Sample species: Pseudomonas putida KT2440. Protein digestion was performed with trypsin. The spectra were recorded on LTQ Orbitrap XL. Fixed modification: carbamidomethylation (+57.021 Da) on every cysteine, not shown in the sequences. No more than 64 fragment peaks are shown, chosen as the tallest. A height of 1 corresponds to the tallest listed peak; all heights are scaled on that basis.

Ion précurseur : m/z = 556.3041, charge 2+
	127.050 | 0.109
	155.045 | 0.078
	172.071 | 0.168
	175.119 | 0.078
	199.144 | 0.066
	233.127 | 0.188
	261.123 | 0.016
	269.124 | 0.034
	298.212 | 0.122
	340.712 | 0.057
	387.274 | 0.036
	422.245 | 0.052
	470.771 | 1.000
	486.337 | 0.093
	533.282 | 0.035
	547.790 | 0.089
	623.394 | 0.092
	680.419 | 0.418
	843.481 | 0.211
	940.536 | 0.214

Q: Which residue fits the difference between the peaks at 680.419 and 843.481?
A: gap=163.062; residue=tyrosine (Y); residue mass=163.063

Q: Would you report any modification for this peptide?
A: The answer is no.

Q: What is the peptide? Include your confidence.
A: {"GNPYGHVVLR": "99%"}

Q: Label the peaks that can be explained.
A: y_1 = 175.119 | y_3 = 387.274 | y_4 = 486.337 | y_5 = 623.394 | y_6 = 680.419 | y_6++ = 340.712 | y_7 = 843.481 | y_7++ = 422.245 | y_8 = 940.536 | y_8++ = 470.771 | b_2 = 172.071 | b_3 = 269.124 | b_2-NH3 = 155.045 | parent-NH3++ = 547.790 | VV internal = 199.144 | PY-CO internal = 233.127 | PY internal = 261.123